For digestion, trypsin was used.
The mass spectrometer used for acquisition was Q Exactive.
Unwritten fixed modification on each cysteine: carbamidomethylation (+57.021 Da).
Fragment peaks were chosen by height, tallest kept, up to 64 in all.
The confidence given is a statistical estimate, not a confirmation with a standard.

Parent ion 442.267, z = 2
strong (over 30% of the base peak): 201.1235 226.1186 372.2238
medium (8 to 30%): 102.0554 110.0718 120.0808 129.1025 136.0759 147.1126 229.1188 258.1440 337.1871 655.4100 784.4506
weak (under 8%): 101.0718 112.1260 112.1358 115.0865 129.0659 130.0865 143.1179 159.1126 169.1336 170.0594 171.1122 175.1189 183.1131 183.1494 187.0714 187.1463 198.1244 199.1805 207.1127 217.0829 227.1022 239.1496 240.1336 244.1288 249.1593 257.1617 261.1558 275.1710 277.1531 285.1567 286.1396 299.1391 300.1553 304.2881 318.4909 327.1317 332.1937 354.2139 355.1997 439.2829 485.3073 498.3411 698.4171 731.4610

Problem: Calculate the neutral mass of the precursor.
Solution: 882.519 Da [(m/z − 1.00728) × 2].

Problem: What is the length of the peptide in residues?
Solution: It has 8 residues.

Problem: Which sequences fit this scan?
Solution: VEGLLPQK [99%]

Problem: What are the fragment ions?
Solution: 101.0718 is Imm-Q, 102.0554 is Imm-E, 129.1025 is y1-18, 130.0865 is y1-17, 143.1179 is internal GL-28, 147.1126 is y1, 171.1122 is internal GL, 187.0714 is internal EG, 198.1244 is internal PQ-28, 201.1235 is a2, 226.1186 is internal PQ, 229.1188 is b2, 257.1617 is y2-18, 258.1440 is a3, 275.1710 is y2, 286.1396 is b3, 300.1553 is internal EGL, 354.2139 is y3-18, 355.1997 is y3-17, 372.2238 is y3, 485.3073 is y4, 655.4100 is y6, 784.4506 is y7